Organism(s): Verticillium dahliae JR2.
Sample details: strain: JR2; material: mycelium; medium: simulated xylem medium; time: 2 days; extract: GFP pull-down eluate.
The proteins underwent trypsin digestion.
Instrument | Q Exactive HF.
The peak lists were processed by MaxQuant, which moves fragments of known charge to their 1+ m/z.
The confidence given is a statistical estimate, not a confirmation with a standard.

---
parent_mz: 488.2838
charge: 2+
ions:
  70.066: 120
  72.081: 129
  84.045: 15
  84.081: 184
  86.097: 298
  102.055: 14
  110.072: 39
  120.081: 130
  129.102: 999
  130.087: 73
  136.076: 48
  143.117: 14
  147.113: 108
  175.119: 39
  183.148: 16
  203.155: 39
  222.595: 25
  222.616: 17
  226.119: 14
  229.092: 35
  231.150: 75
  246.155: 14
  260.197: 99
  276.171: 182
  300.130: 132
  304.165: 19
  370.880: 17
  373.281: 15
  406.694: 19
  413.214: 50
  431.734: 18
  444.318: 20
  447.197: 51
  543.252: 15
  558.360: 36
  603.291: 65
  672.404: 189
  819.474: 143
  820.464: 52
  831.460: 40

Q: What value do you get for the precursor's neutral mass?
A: M = (m/z − 1.00728) × 2 = 974.553 Da.

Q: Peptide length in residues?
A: The peptide has 8 residues.

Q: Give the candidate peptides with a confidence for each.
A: {"(+57.02)-VFNNAILK": 0.85}

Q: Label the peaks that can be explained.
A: 147.11 -> y1; 260.20 -> y2; 373.28 -> y3; 444.32 -> y4; 558.36 -> y5; 672.40 -> y6; 819.47 -> y7; 304.17 -> b2; 603.29 -> b5; 130.09 -> y1-NH3; 129.10 -> a1; 276.17 -> a2; 229.09 -> internal-NN; 300.13 -> internal-NNA; 413.21 -> internal-NNAI; 447.20 -> internal-FNNA; 72.08 -> immonium V; 84.08 -> immonium K-NH3; 86.10 -> immonium L/I; 120.08 -> immonium F

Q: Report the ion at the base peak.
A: The peak at m/z 129.102 is the ion a1, which here means the first residue (V), charge 1+, minus CO.